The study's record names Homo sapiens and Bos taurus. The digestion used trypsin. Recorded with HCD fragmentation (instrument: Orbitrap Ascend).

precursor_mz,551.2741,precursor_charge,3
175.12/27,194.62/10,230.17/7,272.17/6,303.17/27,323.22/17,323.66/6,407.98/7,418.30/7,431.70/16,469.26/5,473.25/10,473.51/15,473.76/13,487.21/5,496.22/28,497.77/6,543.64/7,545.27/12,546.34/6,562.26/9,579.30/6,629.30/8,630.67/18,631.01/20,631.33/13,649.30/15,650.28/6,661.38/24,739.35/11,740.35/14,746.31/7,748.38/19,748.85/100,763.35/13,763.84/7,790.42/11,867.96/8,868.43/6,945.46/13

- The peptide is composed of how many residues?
  Length: 12 residues.

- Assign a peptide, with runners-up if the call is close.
  (tmtpro)-LGADESEEEGRR (near certain)

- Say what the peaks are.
  - y1, 175.12
- y3^2, 194.62
- y5^2, 323.66
- y7^2, 431.70
- y8^2, 496.22
- b1, 418.30
- b4, 661.38
- b5, 790.42
- b11^2, 739.35
- y5-NH3, 629.30
- y8-H2O^2, 487.21
- p-H2O^3, 545.27

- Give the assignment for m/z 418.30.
  The ion b1 accounts for m/z 418.30: the first residue (L), charge 1+.